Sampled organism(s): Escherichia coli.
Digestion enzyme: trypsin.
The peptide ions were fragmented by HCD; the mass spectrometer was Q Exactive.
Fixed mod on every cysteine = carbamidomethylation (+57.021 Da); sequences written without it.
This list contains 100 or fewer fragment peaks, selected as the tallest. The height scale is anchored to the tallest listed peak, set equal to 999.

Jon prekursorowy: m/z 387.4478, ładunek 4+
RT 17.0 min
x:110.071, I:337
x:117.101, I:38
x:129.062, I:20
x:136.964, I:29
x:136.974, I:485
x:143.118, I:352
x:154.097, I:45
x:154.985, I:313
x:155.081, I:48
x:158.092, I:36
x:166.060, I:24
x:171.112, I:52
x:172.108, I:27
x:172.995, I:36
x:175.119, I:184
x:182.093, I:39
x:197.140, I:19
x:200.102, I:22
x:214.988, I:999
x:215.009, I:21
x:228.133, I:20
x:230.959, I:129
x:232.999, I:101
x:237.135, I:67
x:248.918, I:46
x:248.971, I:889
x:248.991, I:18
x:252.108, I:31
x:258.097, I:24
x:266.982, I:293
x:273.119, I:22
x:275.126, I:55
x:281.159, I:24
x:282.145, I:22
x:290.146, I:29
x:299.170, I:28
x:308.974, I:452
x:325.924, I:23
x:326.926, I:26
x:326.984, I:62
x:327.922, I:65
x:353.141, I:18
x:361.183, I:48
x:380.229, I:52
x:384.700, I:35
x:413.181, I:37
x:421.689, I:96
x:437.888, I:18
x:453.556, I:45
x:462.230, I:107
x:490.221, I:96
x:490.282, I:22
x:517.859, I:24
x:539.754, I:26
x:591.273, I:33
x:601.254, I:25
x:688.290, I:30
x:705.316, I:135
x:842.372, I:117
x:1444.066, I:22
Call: AVQAVVHHNETADR
Conf.: 99%
Modifications: none
Theoretical neutral mass: 1545.7648 Da
Mass error: -1.7 ppm
Share of listed intensity explained: 28%
Bonds covered: 11 of 13
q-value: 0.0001
Source protein: 3-hydroxy-5-phosphonooxypentane-2,4-dione thiolase (lsrF, Q8XAZ1)
Protein positions: 268-281
Protein's organism: Escherichia coli
Residues the ladder does not order: A1-V2, A4-V5
Ions assigned: immonium H (110.07); a2 (143.12); y1-NH3 (158.09); b2 (171.11); y1 (175.12); y2-NH3 (273.12); b3-H2O (281.16); b3-NH3 (282.15); y2 (290.15); b3 (299.17); y3 (361.18); y7-NH3++ (413.18); y7++ (421.69); y4 (462.23); y8++ (490.22); y9++ (539.75); y5 (591.27); y6-NH3 (688.29); y6 (705.32); y7 (842.37)